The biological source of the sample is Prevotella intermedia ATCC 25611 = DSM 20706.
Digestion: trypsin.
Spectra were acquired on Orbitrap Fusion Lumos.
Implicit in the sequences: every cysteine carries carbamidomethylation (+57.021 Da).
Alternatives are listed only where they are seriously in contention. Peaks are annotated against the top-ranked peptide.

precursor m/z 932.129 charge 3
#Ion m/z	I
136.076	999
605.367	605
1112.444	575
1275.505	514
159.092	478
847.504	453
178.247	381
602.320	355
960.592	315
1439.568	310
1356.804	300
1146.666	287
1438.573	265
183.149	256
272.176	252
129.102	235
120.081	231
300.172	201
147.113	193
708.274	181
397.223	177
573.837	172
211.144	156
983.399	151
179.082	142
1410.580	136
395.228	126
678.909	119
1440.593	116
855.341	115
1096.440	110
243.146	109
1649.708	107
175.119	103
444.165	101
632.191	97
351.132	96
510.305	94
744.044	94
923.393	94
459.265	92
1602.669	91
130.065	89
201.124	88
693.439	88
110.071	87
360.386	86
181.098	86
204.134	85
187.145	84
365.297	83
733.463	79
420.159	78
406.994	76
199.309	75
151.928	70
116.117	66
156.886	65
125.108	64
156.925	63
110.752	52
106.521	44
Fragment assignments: 147.113 = y1, 395.228 = y3, 605.367 = y5, 733.463 = y6, 847.504 = y7, 960.592 = y8, 1146.666 = y9, 573.837 = y9^2, 1356.804 = y11, 678.909 = y11^2, 351.132 = b4, 708.274 = b7, 855.341 = b8, 983.399 = b9, 1112.444 = b10, 1275.505 = b11, 1438.573 = b12, 129.102 = a2, 1410.580 = a12, 183.149 = PL-CO internal, 211.144 = PL internal, 243.146 = NK internal, 272.176 = LW-CO internal, 300.172 = LW internal, 397.223 = PLW internal, 510.305 = PLWI internal, 110.071 = immonium H, 120.081 = immonium F, 136.076 = immonium Y, 159.092 = immonium W, 1439.568 = b12+i
Peptide candidates:
* VGGDYGHFQEYYPLWINKPLTFK, carrying a sodium ion in place of a proton (+21.982 Da) at an undetermined site (0.90)
Neutral mass: 2793.365 Da